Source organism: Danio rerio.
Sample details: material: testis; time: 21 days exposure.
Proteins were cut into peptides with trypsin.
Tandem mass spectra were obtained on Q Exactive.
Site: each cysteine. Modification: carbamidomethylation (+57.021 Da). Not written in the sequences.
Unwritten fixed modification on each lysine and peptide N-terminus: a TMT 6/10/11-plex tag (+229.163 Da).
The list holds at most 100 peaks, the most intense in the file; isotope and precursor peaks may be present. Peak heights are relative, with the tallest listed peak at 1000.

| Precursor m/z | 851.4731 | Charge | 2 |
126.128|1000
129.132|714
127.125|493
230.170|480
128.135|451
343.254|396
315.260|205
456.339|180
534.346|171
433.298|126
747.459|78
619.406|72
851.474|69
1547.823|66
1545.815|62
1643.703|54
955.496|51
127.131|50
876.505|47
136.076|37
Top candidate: LIYQEYETGK - 0.99
Modifications: only the fixed ones; Molecular formula: C73[13C]8H126N14[15N]2O23; Monoisotopic mass: 1700.9391 Da; Precursor mass error: -4.4 ppm; Intensity explained: 96%; Backbone bonds with an ion: 7 of 9; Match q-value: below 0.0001; Measured neutral mass: 1700.932 Da; Stretches of unproven order: Y6-E7, G9-K10
Peak annotations: [(126.128, "reporter"), (127.125, "reporter"), (127.131, "reporter"), (128.135, "reporter"), (129.132, "reporter"), (136.076, "imm(Y)"), (230.170, "whole tag"), (315.260, "a1"), (343.254, "b1"), (433.298, "y2"), (456.339, "b2"), (534.346, "y3"), (619.406, "b3"), (747.459, "b4"), (851.474, "prec++"), (876.505, "b5"), (955.496, "y6")]